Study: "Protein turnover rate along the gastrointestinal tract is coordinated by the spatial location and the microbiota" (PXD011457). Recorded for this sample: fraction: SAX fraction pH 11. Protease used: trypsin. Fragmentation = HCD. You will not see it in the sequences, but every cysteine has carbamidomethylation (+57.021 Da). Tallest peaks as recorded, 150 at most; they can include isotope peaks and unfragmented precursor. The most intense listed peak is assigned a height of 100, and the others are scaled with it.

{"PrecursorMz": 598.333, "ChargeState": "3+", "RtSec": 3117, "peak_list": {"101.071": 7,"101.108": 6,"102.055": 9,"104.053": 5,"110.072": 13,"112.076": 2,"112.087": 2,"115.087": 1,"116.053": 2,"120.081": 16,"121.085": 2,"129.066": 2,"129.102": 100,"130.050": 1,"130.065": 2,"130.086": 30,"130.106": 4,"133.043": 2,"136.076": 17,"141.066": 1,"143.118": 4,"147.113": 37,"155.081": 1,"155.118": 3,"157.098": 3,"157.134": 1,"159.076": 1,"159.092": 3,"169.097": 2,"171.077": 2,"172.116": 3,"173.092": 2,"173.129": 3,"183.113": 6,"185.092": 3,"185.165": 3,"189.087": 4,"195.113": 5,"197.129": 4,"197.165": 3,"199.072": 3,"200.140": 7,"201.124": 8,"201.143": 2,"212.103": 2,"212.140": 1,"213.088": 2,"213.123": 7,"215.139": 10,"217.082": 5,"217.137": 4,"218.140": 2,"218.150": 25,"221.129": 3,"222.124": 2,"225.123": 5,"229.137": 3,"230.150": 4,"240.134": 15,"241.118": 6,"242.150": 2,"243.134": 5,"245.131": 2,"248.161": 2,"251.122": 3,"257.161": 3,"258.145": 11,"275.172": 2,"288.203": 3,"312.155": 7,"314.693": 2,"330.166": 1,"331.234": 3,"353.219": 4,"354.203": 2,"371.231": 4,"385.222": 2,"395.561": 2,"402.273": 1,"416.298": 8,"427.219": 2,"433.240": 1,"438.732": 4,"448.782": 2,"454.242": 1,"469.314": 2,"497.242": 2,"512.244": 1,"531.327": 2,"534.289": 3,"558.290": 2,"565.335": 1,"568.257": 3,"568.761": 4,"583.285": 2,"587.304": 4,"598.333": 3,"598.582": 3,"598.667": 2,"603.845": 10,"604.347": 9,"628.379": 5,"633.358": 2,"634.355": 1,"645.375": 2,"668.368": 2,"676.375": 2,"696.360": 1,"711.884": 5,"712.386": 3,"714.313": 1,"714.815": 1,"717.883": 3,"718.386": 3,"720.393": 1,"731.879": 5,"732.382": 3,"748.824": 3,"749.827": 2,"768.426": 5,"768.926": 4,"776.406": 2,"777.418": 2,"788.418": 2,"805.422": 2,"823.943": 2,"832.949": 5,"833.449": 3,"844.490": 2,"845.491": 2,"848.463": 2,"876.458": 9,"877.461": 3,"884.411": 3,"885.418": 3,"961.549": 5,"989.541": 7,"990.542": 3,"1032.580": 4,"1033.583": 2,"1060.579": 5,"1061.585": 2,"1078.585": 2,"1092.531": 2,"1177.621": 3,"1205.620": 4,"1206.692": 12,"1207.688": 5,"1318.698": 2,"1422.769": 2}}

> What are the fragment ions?
101.11 [a_1], 102.06 [imm(E)], 112.09 [imm(R-NH3)], 129.10 [y_1-H2O], 130.09 [y_1-NH3], 136.08 [imm(Y)], 147.11 [y_1], 200.14 [y_2-H2O], 201.12 [y_2-NH3], 201.14 [y_2-H2O isotope], 218.15 [y_2], 230.15 [a_2], 240.13 [b_2-H2O], 241.12 [b_2-NH3], 258.15 [b_2], 312.16 [ELS-H2O internal], 330.17 [ELS internal], 331.23 [y_3], 353.22 [b_3-H2O], 354.20 [b_3-NH3], 371.23 [b_3], 402.27 [y_4], 427.22 [LSEP internal], 558.29 [b_10++], 565.34 [y_5], 587.30 [b_5], 598.33 [precursor+++], 598.67 [precursor+++ isotope], 603.85 [y_11++], 604.35 [y_11++ isotope], 668.37 [y_12++], 696.36 [b_12++], 711.88 [y_13++], 712.39 [y_13++ isotope], 731.88 [b_13++], 732.38 [b_13++ isotope], 768.43 [y_14++], 768.93 [y_14++ isotope], 788.42 [b_14++], 823.94 [b_15++], 832.95 [y_15++], 833.45 [y_15++ isotope], 1206.69 [y_11], 1207.69 [y_11 isotope], 1318.70 [y_12-NH3], 1422.77 [y_13]

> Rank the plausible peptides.
KELSEPSSTRIYAIAK
ID confidence: almost certain, 99%

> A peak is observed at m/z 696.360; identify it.
Ion: b_12++. m/z: 696.360. Corresponds to the first 12 residues (KELSEPSSTRIY), charge 2+.

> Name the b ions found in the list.
b2, b3, b5, b10, b12, b13, b14 and b15.

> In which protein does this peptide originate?
Carbamoyl-phosphate synthase [ammonia], mitochondrial (Cps1, Q8C196), residues 841 to 856.